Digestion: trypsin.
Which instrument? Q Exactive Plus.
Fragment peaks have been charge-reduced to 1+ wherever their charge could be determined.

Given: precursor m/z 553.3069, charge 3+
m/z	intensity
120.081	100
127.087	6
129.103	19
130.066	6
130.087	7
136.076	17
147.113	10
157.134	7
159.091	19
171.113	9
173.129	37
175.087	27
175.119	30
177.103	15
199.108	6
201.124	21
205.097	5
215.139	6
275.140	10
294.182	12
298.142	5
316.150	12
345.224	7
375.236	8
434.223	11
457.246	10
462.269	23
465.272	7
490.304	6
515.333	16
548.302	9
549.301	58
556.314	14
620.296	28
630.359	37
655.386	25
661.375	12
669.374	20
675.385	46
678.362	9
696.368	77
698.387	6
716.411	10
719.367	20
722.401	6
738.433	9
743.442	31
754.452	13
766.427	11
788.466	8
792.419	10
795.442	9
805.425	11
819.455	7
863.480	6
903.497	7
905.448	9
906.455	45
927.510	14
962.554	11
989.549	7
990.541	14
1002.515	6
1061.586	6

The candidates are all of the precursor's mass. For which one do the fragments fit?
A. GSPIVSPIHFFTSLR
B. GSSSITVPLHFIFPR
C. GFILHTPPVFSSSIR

It's C: GFILHTPPVFSSSIR. The matched b and y ions number 2 for A, 2 for B and 12 for C.

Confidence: 99%
Ion assignments: 120.081 imm(F); 175.119 y1+; 177.103 a2+; 205.097 b2+; 294.182 int PPV; 375.236 y3+; 462.269 y4+; 549.301 y5+; 669.374 b6+; 678.362 y6-H2O+; 696.368 y6+; 738.433 a7+; 766.427 b7+; 795.442 y7+; 863.480 b8+; 962.554 b9+; 989.549 y9+